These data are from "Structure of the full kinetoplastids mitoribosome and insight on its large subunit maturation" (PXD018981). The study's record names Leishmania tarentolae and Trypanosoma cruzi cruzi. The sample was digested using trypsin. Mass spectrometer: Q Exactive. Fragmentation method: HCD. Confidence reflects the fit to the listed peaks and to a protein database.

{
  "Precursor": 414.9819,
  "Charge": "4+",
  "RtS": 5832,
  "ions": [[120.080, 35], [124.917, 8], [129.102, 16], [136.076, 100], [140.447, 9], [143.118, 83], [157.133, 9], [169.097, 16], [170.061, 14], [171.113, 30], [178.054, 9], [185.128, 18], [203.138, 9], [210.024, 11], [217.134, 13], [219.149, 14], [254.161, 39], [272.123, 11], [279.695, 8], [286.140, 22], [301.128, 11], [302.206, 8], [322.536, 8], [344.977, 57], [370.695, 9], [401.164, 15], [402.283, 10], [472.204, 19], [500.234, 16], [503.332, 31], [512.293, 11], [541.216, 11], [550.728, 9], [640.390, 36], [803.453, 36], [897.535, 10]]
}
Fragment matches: y3 at 402.283, y4 at 503.332, y5 at 640.390, y6 at 803.453, b3 at 272.123, b5 at 500.234, y1-H2O at 129.102, int(DGL) at 286.140, int(DGLD) at 401.164, Y immonium at 136.076
Top candidate: VDGLDALAVYHTVRK - 90%
Modified residues: none
Formula: C74H121N21O22
Calculated monoisotopic mass: 1655.8995 Da
Precursor mass error: -0.6 ppm
Cleavages seen: 6 of 14
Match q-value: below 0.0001
Protein match: 2-oxoisovalerate dehydrogenase subunit alpha (LtaPh_2116300, A0A640KG17)
Protein positions: 334-348
Taxon: Leishmania tarentolae
Neutral mass: 1655.898 Da